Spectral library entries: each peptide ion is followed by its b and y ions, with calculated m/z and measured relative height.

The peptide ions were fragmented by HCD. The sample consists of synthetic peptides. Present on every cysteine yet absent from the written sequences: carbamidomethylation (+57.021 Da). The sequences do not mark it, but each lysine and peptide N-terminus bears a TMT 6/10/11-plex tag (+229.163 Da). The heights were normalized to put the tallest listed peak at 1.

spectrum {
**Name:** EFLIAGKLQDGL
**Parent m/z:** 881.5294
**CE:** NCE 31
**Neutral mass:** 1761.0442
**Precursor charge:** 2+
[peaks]
359.2128;0.28 "b1"
506.2812;0.19 "b2"
609.3865;0.14 "b7++"
619.3653;0.31 "b3"
665.9286;0.11 "b8++"
729.9579;0.17 "b9++"
732.4493;0.25 "b4"
787.4713;1.00 "b10++"
803.4865;0.14 "b5"
815.9821;0.11 "b11++"
860.5079;0.06 "b6"
902.5508;0.03 "y6"
959.5723;0.14 "y7"
1030.6094;0.22 "y8"
1143.6935;0.08 "y9"
1256.7776;0.06 "y10"
1403.8459;0.08 "y11"
}

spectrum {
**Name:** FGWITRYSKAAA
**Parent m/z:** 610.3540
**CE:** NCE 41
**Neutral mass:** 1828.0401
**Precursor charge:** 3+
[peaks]
161.0921;0.06 "y2"
377.2386;0.28 "b1"
434.2601;0.45 "b2"
495.7898;0.15 "b6++"
498.2954;0.06 "y7++"
548.8193;0.06 "y8++"
589.3871;0.17 "y4"
605.3613;0.14 "y9++"
620.3394;1.00 "b3"
676.4191;0.31 "y5"
698.4009;0.08 "y10++"
726.9117;0.26 "y11++"
733.4235;0.39 "b4"
834.4711;0.14 "b5"
839.4824;0.32 "y6"
990.5723;0.03 "b6"
1240.6676;0.03 "b8"
}

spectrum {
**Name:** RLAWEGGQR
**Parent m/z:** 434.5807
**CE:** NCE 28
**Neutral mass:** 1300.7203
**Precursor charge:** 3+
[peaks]
175.1190;0.53 "y1"
193.6393;0.17 "b1++"
250.1813;0.03 "b2++"
285.6999;0.13 "b3++"
360.1990;0.10 "y3"
366.6748;0.03 "y6++"
378.7395;0.10 "b4++"
417.2205;1.00 "y4"
443.2608;0.63 "b5++"
471.7716;0.30 "b6++"
500.2823;0.40 "b7++"
546.2631;0.47 "y5"
564.3116;0.57 "b8++"
732.3423;0.13 "y6"
803.3795;0.03 "y7"
}

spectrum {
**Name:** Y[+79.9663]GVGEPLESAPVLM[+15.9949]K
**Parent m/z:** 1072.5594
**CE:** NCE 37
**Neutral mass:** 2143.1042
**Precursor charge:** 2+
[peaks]
376.2757;0.47 "y1"
473.1999;0.31 "b1"
523.3112;0.10 "y2"
530.2213;0.25 "b2"
629.2897;0.36 "b3"
636.3952;0.10 "y3"
686.3112;0.29 "b4"
815.3538;1.00 "b5"
832.5164;0.19 "y5"
903.5535;0.04 "y6"
912.4066;0.07 "b6"
990.5855;0.05 "y7"
1025.4906;0.16 "b7"
1119.6282;0.03 "y8"
1154.5332;0.19 "b8"
1241.5653;0.06 "b9"
1312.6024;0.11 "b10"
1329.7649;0.08 "y10"
1409.6552;0.01 "b11"
1508.7235;0.06 "b12"
1515.8290;0.02 "y12"
1621.8076;0.02 "b13"
}

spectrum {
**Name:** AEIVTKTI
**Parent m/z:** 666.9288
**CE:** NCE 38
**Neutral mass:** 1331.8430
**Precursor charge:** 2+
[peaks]
301.2073;0.38 "b1"
430.2499;1.00 "b2"
543.3340;0.69 "b3"
550.8576;0.32 "b6++"
590.4075;0.24 "y3"
601.3815;0.22 "b7++"
642.4024;0.59 "b4"
691.4551;0.43 "y4"
743.4501;0.22 "b5"
790.5236;0.36 "y5"
903.6076;0.18 "y6"
1032.6503;0.14 "y7"
}

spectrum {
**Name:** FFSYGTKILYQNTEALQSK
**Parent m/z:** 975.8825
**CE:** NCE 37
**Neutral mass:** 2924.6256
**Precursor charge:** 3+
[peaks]
376.2757;0.48 "y1"
377.2386;0.62 "b1"
463.3078;0.81 "y2"
524.3070;0.38 "b2"
591.3663;0.73 "y3"
611.3391;0.33 "b3"
645.3683;0.88 "b7++"
701.9104;1.00 "b8++"
704.4504;0.55 "y4"
758.4524;0.86 "b9++"
774.4024;0.12 "b4"
775.4875;0.51 "y5"
831.4238;0.11 "b5"
839.9841;0.41 "b10++"
904.0134;0.29 "b11++"
904.5301;0.53 "y6"
932.4716;0.10 "b6"
961.0349;0.30 "b12++"
997.5880;0.07 "y13++"
1005.5778;0.25 "y7"
1011.5587;0.19 "b13++"
1076.0800;0.27 "b14++"
1111.5985;0.23 "b15++"
1119.6207;0.26 "y8"
1158.1542;0.05 "y16++"
1201.6702;0.11 "y17++"
1247.6793;0.18 "y9"
1402.8135;0.08 "b8"
1410.7427;0.14 "y10"
}

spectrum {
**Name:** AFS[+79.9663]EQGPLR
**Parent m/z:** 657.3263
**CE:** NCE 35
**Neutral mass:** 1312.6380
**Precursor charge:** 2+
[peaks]
175.1190;1.00 "y1"
288.2030;0.03 "y2"
301.2073;0.69 "b1"
385.2558;0.20 "y3"
442.2773;0.42 "y4"
448.2757;0.38 "b2"
570.3358;0.74 "y5"
699.3784;0.46 "y6"
872.3752;0.07 "b5"
929.3967;0.08 "b6"
1139.5336;0.03 "b8"
}

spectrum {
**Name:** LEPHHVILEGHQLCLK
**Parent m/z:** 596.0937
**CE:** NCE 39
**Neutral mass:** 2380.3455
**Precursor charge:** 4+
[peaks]
325.1989;0.04 "y3++"
343.2543;0.17 "b1"
353.7079;0.10 "b4++"
376.2757;0.59 "y1"
422.2374;0.56 "b5++"
471.7716;0.47 "b6++"
472.2969;0.74 "b2"
489.3598;0.41 "y2"
497.9472;0.04 "b11+++"
514.2996;0.14 "y6++"
528.3136;0.26 "b7++"
540.6334;0.07 "b12+++"
542.8104;0.05 "y7++"
569.3496;0.16 "b3"
584.8557;0.11 "b8++"
607.3317;0.03 "y8++"
649.3904;0.85 "y3"
663.8737;0.09 "y9++"
677.8876;0.20 "b10++"
706.4086;1.00 "b4"
720.4157;0.12 "y10++"
746.4171;0.07 "b11++"
762.4745;0.51 "y4"
769.9500;0.10 "y11++"
843.4675;0.05 "b5"
890.5331;0.18 "y5"
942.5359;0.02 "b6"
1027.5920;0.02 "y6"
1055.6199;0.02 "b7"
1084.6135;0.02 "y7"
1326.7401;0.02 "y9"
}

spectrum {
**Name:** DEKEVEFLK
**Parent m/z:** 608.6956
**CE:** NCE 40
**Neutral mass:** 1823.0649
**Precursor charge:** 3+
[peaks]
345.1971;0.56 "b1"
376.2757;0.93 "y1"
416.2525;0.15 "b3++"
474.2397;0.30 "b2"
480.7737;0.83 "b4++"
489.3598;0.49 "y2"
530.3080;0.31 "b5++"
594.8293;1.00 "b6++"
636.4282;0.54 "y3"
668.3635;0.49 "b7++"
675.9235;0.13 "y7++"
724.9055;0.17 "b8++"
740.4448;0.26 "y8++"
765.4708;0.47 "y4"
831.4976;0.05 "b3"
864.5392;0.27 "y5"
960.5402;0.17 "b4"
993.5818;0.15 "y6"
1059.6086;0.08 "b5"
1188.6512;0.19 "b6"
1335.7196;0.09 "b7"
1448.8037;0.03 "b8"
}

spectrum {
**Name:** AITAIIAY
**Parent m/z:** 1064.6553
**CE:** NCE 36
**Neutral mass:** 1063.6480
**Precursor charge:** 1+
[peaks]
301.2073;0.35 "b1"
414.2914;0.29 "b2"
515.3391;0.53 "b3"
586.3762;1.00 "b4"
699.4603;0.48 "b5"
812.5443;0.12 "b6"
883.5814;0.03 "b7"
}

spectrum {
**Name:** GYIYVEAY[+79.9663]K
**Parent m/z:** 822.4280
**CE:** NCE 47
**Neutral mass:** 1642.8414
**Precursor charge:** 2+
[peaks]
287.1917;0.73 "b1"
376.2757;0.22 "y1"
450.2550;1.00 "b2"
563.3391;0.50 "b3"
619.3054;0.06 "y2"
690.3425;0.06 "y3"
726.4024;0.27 "b4"
825.4708;0.07 "b5"
918.4535;0.02 "y5"
954.5134;0.07 "b6"
1025.5505;0.01 "b7"
}

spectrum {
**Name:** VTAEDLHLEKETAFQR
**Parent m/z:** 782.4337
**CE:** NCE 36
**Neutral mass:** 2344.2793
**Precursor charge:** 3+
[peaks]
175.1190;0.54 "y1"
303.1775;0.06 "y2"
329.2386;0.32 "b1"
430.2863;0.15 "b2"
450.2459;0.04 "y3"
498.2716;0.15 "b7++"
501.3234;0.10 "b3"
521.2831;0.07 "y4"
554.8193;0.20 "y7++"
619.3406;0.17 "y8++"
622.3307;0.22 "y5"
630.3660;0.14 "b4"
675.8826;0.18 "y9++"
744.4120;0.25 "y10++"
745.3929;1.00 "b5"
751.3734;0.11 "y6"
797.9639;0.08 "b10++"
800.9540;0.59 "y11++"
858.4770;0.52 "b6"
862.4852;0.14 "b11++"
913.0090;0.05 "b12++"
922.9888;0.07 "y13++"
948.5276;0.11 "b13++"
958.5074;0.09 "y14++"
995.5359;0.17 "b7"
1009.0312;0.32 "y15++"
1022.0618;0.05 "b14++"
1086.0911;0.30 "b15++"
1108.6312;0.20 "y7"
1237.6738;0.26 "y8"
1350.7579;0.16 "y9"
1487.8168;0.08 "y10"
}

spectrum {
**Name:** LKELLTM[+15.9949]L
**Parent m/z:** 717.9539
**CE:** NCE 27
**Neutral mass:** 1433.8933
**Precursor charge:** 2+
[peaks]
279.1373;0.26 "y2"
343.2543;0.11 "b1"
380.1850;0.29 "y3"
471.8231;0.23 "b4++"
493.2690;0.05 "y4"
528.3651;0.60 "b5++"
578.8889;0.80 "b6++"
652.4066;1.00 "b7++"
700.5121;0.06 "b2"
829.5547;0.07 "b3"
942.6389;0.12 "b4"
1055.7229;0.25 "b5"
1092.6536;0.05 "y7"
1156.7705;0.12 "b6"
}

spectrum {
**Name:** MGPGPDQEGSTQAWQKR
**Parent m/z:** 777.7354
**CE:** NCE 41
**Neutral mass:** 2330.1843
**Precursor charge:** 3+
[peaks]
175.1190;0.49 "y1"
330.7213;0.01 "y3++"
361.2107;0.69 "b1"
418.2321;0.86 "b2"
532.3768;0.06 "y2"
572.3064;1.00 "b4"
573.8327;0.02 "y7++"
645.8594;0.03 "y9++"
660.4354;0.05 "y3"
784.3861;0.40 "b6"
846.5147;0.06 "y4"
912.4446;0.09 "b7"
917.5519;0.06 "y5"
1041.4873;0.04 "b8"
1045.6105;0.03 "y6"
1098.5087;0.03 "b9"
1146.6581;0.04 "y7"
1233.6902;0.02 "y8"
1290.7115;0.06 "y9"
1419.7542;0.03 "y10"
}